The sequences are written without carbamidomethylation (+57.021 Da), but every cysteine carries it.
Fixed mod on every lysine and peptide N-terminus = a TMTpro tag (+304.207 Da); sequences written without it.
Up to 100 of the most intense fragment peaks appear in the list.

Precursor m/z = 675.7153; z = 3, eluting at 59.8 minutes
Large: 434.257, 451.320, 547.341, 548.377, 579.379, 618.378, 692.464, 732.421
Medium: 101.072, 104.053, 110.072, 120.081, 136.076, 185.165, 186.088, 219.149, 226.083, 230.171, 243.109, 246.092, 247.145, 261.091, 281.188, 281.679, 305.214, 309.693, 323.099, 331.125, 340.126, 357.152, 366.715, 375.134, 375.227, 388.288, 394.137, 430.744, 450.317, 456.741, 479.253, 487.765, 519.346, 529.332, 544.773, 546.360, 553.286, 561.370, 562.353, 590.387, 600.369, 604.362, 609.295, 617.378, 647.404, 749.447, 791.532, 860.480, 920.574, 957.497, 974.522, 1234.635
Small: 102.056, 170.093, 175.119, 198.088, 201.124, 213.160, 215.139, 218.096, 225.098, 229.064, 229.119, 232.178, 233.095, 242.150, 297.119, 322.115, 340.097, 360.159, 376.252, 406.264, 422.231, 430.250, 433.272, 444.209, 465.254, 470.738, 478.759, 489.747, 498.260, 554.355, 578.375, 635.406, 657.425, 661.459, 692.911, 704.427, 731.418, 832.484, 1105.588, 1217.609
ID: ELANQNMEVLQK 0.99
Modified residues: only the fixed ones | Elemental formula: C75[13C]14H151N19[15N]4O27S | Precursor error: +0.9 ppm | Backbone bonds with an ion: 11 of 11 | Residues the ladder does not order: none
Labelled peaks: y1 at 451.320 | y2 at 579.379 | y3 at 692.464 | y4 at 791.532 | y5 at 920.574 | b1 at 434.257 | b2 at 547.341 | b3 at 618.378 | b4 at 732.421 | b5 at 860.480 | b6 at 974.522 | y2-H2O at 561.370 | y2-NH3 at 562.353 | y2-NH3^2 at 281.679 | b2-H2O at 529.332 | b3-H2O at 600.369 | b6-NH3 at 957.497 | a1 at 406.264 | a2 at 519.346 | a3 at 590.387 | a4 at 704.427 | a5 at 832.484 | VL-CO internal at 185.165 | AN internal at 186.088 | EV-CO internal at 201.124 | VL internal at 213.160 | NM-CO internal at 218.096 | EV internal at 229.119 | ME-CO internal at 233.095 | LQ internal at 242.150 | NQ internal at 243.109 | NM internal at 246.092 | ME internal at 261.091 | NQN internal at 357.152 | MEV internal at 360.159 | NME internal at 375.134 | imm Q at 101.072 | imm E at 102.056 | imm M at 104.053 | cleaved tag at 305.214

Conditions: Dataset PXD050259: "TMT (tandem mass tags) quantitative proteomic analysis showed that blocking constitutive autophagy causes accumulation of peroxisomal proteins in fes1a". Sample organism: Arabidopsis thaliana. Sample conditions: material: seedlings; medium: MS solid medium. Proteolytic enzyme: trypsin. Tandem mass spectra were obtained on Q Exactive HF by means of HCD fragmentation.